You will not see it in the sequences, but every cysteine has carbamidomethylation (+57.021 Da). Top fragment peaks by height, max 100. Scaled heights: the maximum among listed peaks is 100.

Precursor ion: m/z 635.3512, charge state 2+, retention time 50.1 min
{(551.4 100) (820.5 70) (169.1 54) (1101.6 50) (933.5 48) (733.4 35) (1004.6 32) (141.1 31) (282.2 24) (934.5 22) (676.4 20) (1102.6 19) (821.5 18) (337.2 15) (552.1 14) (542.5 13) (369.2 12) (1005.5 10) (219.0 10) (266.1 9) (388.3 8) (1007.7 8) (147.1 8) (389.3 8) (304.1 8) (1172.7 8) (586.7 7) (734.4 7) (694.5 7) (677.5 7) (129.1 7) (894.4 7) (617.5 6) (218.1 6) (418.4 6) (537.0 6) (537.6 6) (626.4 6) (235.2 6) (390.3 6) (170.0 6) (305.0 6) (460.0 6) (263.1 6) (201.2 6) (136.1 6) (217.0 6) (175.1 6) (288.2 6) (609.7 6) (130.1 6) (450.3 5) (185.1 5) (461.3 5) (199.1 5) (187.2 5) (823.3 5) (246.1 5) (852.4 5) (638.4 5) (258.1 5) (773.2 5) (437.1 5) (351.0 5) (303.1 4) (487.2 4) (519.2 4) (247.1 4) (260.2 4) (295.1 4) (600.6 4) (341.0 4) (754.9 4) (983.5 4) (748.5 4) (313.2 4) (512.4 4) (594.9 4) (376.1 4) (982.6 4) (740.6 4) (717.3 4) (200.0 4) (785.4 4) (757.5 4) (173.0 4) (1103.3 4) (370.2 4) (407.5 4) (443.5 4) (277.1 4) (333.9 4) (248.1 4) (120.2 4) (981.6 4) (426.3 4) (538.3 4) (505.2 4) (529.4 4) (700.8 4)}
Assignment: PAPALSGPQYLR
Posterior probability: 99%
Elemental formula: C58H92N16O16
Error: +0.1 ppm
Share of listed intensity explained: 58%
Backbone bonds with an ion: 9 of 11
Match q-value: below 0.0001
Observed mass: 1268.688 Da
Assigned peaks: 175.1 -> y1 | 288.2 -> y2 | 676.4 -> y5 | 733.4 -> y6 | 820.5 -> y7 | 933.5 -> y8 | 1004.6 -> y9 | 1101.6 -> y10 | 551.4 -> y10++ | 1172.7 -> y11 | 169.1 -> b2 | 266.1 -> b3 | 337.2 -> b4 | 450.3 -> b5 | 982.6 -> b10 | 542.5 -> y10-H2O++ | 141.1 -> a2 | 136.1 -> immonium Y | 677.5 -> y5 iso1 | 734.4 -> y6 iso1 | 821.5 -> y7 iso1 | 934.5 -> y8 iso1 | 1005.5 -> y9 iso1 | 1102.6 -> y10 iso1

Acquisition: The digestion used trypsin. MS instrument: Orbitrap Fusion | fragmentation: HCD. Fragments were measured at unit resolution, so match them within 0.5 m/z.